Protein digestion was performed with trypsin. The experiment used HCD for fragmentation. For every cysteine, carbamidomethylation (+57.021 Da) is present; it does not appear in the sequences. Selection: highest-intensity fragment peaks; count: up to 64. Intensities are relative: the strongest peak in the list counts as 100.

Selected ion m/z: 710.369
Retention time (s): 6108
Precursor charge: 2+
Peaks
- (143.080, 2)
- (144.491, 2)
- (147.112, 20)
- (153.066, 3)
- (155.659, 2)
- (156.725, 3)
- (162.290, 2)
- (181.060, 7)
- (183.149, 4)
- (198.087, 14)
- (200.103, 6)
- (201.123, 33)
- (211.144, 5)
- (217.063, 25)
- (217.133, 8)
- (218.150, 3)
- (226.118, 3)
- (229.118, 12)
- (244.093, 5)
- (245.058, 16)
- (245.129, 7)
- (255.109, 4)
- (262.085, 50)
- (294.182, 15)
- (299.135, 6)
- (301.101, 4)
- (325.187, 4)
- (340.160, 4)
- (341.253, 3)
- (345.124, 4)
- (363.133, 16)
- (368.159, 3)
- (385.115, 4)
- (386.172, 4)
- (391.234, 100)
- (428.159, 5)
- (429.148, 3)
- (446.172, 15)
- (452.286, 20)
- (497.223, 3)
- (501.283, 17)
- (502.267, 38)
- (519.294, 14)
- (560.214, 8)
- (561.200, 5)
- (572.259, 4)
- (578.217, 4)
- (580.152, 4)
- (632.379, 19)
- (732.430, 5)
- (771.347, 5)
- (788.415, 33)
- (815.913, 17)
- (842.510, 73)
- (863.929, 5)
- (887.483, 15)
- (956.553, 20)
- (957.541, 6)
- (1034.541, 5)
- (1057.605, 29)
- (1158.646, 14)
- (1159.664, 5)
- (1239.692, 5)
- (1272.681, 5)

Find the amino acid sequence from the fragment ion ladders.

The neutral mass calculated from the precursor m/z 710.369 and charge 2+ is 1418.723 Da.

The y ions, taken from the C-terminus, build up from water plus a proton (19.018):
y1 147.112: +128.094 = K
y2 294.182: +147.070 = F
y3 391.234: +97.052 = P
y4 519.294: +128.060 = Q
y5 632.379: +113.085 = L/I
y7 842.510: +210.131 = a gap consistent with L/I + P
y8 956.553: +114.043 = N
y9 1057.605: +101.052 = T
y10 1158.646: +101.041 = T
y11 1272.681: +114.035 = N
Final y -> MH+: 147.05 = M(+15.99)

With a proton (1.007) as the starting point, the b ladder from the N-terminus reads:
b2 262.085: +261.078 = a gap consistent with C(+57.02) + T, or M(+15.99) + N
b3 363.133: +101.048 = T
b5 578.217: +215.084 = a gap consistent with N + T, or Q + S

Result: M(+15.99)NTTN<210.131>LQPFK, incomplete where a mass is shown. Leu and Ile weigh the same, so both are written L.

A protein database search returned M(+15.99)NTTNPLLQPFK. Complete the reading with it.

210.131 Da is PL, whose residues add up to 210.137.
Whole peptide: calculated 1418.723 Da, measured 1418.723.

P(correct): 0.99
Fragment matches:
  147.112 y1
  294.182 y2
  391.234 y3
  519.294 y4
  632.379 y5
  842.510 y7
  956.553 y8
  1057.605 y9
  1158.646 y10
  1272.681 y11
  262.085 b2
  363.133 b3
  578.217 b5
  501.283 y4-H2O
  502.267 y4-NH3
  198.087 b2-CH4SO
  245.058 b2-NH3
  299.135 b3-CH4SO
  345.124 b3-H2O
  446.172 b4-H2O
  560.214 b5-H2O
  561.200 b5-NH3
  771.347 b7-NH3
  183.149 internal PL-CO
  211.144 internal PL
  217.133 internal PF-CO
  226.118 internal QP
  245.129 internal PF
  325.187 internal NPL
  452.286 internal PLLQ